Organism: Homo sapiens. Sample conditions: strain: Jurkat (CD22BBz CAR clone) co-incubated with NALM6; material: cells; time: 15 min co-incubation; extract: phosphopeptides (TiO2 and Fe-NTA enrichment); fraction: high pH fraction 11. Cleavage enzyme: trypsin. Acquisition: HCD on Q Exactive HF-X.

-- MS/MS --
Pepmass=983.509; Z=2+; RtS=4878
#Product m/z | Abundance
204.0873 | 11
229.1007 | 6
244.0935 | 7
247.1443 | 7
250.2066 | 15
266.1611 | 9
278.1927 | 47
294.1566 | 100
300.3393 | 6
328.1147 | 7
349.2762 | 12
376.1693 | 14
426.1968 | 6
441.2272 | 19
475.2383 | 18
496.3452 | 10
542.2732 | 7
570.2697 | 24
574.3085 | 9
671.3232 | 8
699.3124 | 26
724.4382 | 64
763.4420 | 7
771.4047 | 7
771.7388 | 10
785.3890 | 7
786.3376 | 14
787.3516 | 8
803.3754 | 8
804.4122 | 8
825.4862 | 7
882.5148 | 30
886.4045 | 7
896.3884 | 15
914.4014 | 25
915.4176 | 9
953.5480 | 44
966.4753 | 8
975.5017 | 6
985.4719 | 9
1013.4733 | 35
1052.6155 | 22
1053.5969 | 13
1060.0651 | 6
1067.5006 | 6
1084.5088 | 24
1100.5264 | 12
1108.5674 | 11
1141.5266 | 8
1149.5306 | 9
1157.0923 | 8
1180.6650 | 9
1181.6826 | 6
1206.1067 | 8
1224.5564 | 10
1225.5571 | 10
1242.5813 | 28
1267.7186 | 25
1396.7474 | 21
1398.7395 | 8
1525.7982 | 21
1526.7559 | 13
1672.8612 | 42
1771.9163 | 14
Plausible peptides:
1. GHVFEESQVAGTPMFVVK[Label:2H(4)], probability 99%
Modifications: a SILAC label on K18
Chemical formula: C89H132[2H]4N22O26S
Monoisotopic mass: 1964.9968 Da
Backbone bonds with an ion: 14 of 17
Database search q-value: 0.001
Ion assignments:
| m/z | ion |
|---|---|
| 294.16 | b3 |
| 724.44 | y6 |
| 953.55 | y9 |
| 1672.86 | y15 |
| 1013.47 | b9 |
| 882.51 | y8 |
| 1242.58 | b12 |
| 699.31 | b6 |
| 1267.72 | y12 |
| 914.40 | b8 |
| 570.27 | b5 |
| 1084.51 | b10 |
| 1052.62 | y10 |
| 1525.80 | y14 |
| 1396.75 | y13 |
| 441.23 | b4 |
| 475.24 | int. PMFV |
| 250.21 | y2 |
| 896.39 | b8-H2O |
| 1771.92 | y16 |
| 376.17 | int. PMF |
| 786.34 | b7 |
| 349.28 | y3 |
| 496.35 | y4 |
| 1225.56 | b12-NH3 |
| 1224.56 | b12-H2O |
| 266.16 | a3 |
| 985.47 | a9 |
| 1180.67 | y11 |
| 574.31 | int. PMFVV |
| 1141.53 | b11 |
| 542.27 | a5 |
| 247.14 | int. VF |
| 886.40 | a8 |
| 825.49 | y7 |
| 229.10 | int. PM |